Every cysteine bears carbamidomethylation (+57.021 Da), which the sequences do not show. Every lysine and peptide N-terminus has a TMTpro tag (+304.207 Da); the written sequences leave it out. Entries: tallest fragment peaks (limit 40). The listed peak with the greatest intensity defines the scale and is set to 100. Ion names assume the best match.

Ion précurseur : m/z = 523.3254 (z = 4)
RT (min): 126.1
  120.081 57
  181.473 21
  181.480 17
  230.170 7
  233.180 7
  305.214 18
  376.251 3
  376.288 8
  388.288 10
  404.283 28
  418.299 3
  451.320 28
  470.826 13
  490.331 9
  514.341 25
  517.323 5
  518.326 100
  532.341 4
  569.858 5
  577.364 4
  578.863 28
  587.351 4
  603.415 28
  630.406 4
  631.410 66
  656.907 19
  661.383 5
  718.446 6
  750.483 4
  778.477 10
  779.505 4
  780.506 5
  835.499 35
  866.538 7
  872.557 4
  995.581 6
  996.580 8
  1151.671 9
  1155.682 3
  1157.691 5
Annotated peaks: 120.081: immonium F | 305.214: intact tag | 376.288: a1 | 404.283: b1 | 451.320: y1 | 470.826: y3 2+ | 490.331: a2 | 514.341: y4 2+ | 518.326: b2 | 569.858: y5-H2O 2+ | 577.364: internal-SGK | 578.863: y5 2+ | 603.415: a3 | 631.410: b3 | 656.907: y7 2+ | 750.483: a4 | 778.477: b4 | 835.499: b5
Peptide call: VNIFGVESGKK (confident, 99%)
Modified residues: only the fixed ones | Matched intensity: 77% | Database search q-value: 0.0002

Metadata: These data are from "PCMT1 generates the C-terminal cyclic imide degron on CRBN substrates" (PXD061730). Species in the dataset: Homo sapiens and Mus musculus. Sample details: run type: fraction series; material: hippocampus; tmt channels: wild type and Crbn knockout mice (4 each); fraction: 10. Proteolysis: trypsin. Note that the data were acquired on Orbitrap Eclipse with HCD fragmentation.